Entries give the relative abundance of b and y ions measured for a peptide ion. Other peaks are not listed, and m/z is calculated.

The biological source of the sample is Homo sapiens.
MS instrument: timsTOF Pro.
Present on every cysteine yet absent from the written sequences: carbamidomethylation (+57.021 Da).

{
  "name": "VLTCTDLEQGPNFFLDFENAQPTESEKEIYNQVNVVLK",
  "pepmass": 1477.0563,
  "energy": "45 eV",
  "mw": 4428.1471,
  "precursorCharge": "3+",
  "mz": [359.265,458.334,575.286,803.397,913.547,932.439,995.528,1059.557,1060.498,1076.610,1477.743],
  "intensity": [17,34,9,24,22,30,41,19,20,35,100],
  "ion": ["y3","y4","b5","b7","y8","b8","y17^2+","y18^2+","b9","y9","y25^2+"]
}

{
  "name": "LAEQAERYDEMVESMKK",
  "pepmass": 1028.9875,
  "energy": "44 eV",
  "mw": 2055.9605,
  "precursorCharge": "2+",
  "mz": [275.208,314.171,493.280,513.267,622.323,721.391,798.410,852.432,981.474,1076.501,1096.501,1205.543,1336.584],
  "intensity": [91,100,58,27,57,55,78,47,15,36,34,36,43],
  "ion": ["y2","b3","y4","b5","y5","y6","b7","y7","y8","b9","y9","b10","b11"]
}

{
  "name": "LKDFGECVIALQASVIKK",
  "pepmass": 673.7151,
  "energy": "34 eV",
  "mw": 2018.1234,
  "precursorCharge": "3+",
  "mz": [443.790,487.360,504.282,531.768,535.850,574.392,645.429,690.346,773.488,831.966,850.376,886.572,949.445,957.609,1070.693,1133.566],
  "intensity": [46,78,17,55,100,78,42,32,40,25,45,30,66,36,35,16],
  "ion": ["y8^2+","y4","b4","b9^2+","y10^2+","y5","y6","b6","y7","y15^2+","b7","y8","b8","y9","y10","b10"]
}

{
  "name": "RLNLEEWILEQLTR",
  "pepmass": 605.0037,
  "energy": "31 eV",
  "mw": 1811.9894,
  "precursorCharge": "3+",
  "mz": [249.163,276.167,380.222,384.235,389.251,471.246,497.319,517.309,527.788,584.330,594.325,626.362,646.352,658.846,755.405,759.436,769.422,872.520,941.484,1054.568,1058.599,1167.652,1187.642],
  "intensity": [18,9,14,7,31,20,8,34,20,4,17,40,43,3,41,100,14,15,29,7,18,17,7],
  "ion": ["b4^2+","y2","y6^2+","b3","y3","b7^2+","b4","y4","b8^2+","b9^2+","y9^2+","b5","y5","y10^2+","b6","y6","b12^2+","y7","b7","b8","y8","b9","y9"]
}

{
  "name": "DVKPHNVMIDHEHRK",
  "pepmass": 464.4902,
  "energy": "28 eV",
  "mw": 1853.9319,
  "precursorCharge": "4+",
  "mz": [289.158,303.214,343.198,346.180,353.691,395.714,411.204,440.273,467.746,533.267,569.315,575.290,577.309,582.801,639.822,691.352,706.374,708.352,756.878,790.421,821.401,934.485,1065.526],
  "intensity": [42,55,37,27,25,34,34,67,51,14,100,25,25,40,13,7,62,28,18,7,25,14,12],
  "ion": ["b5^2+","y2","b3","b6^2+","y5^2+","b7^2+","y6^2+","y3","y7^2+","y8^2+","y4","b10^2+","b5","y9^2+","y10^2+","b6","y5","y11^2+","y12^2+","b7","y6","y7","y8"]
}

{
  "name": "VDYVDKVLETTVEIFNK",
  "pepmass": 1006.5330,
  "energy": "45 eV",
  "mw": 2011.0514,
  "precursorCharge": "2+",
  "mz": [261.156,378.166,408.224,477.234,521.308,592.261,650.351,720.356,749.419,819.425,850.467,932.509,951.515,1061.551,1080.557,1162.599,1193.641,1604.842],
  "intensity": [97,86,51,60,100,38,15,15,72,56,14,47,49,62,65,61,62,15],
  "ion": ["y2","b3","y3","b4","y4","b5","y5","b6","y6","b7","y7","b8","y8","b9","y9","b10","y10","b14"]
}